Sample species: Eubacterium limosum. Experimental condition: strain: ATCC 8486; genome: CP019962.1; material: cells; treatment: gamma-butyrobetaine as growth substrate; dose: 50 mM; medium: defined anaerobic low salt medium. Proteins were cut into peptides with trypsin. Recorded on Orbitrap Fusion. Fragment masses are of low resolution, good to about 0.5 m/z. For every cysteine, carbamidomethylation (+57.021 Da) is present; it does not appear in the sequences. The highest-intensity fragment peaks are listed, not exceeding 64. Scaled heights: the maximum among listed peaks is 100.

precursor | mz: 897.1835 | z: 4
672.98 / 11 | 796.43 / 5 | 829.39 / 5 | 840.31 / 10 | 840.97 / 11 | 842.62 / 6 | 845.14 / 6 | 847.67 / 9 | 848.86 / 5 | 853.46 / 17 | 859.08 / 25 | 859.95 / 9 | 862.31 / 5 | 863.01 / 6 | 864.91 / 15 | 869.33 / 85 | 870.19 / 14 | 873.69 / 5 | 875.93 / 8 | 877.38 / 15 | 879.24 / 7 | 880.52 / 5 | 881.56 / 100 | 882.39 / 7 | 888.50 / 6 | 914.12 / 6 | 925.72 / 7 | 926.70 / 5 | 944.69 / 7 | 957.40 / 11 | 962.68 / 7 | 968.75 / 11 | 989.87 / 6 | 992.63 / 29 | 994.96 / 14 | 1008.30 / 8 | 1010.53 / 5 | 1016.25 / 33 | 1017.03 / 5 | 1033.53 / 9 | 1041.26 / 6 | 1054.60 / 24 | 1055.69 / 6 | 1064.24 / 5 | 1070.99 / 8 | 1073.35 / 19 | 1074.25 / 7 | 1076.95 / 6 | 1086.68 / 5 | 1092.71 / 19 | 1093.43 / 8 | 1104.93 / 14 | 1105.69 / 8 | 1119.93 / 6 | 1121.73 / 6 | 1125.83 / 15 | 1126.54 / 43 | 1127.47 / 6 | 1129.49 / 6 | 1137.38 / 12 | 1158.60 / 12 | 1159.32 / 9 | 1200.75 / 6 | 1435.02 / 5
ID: LPTNDAAECEVIKEEVAGLSDHMNVEVM(+15.99)EIVK
Conf.: 55%
Could also be: LPTNDAAECEVIKEEVAGLSDHM(+15.99)NVEVMEIVK, 45%
Species: Eubacterium limosum | Neutral mass: 3584.705 Da
Explained peaks for the leading candidate:
y11++ or y18+++	672.98
y15++	859.08
y25+++	968.75
y18++	1008.30
y27+++	1016.25
b28+++	1033.53
b21++	1121.73
y20++	1137.38
y31+++	1158.60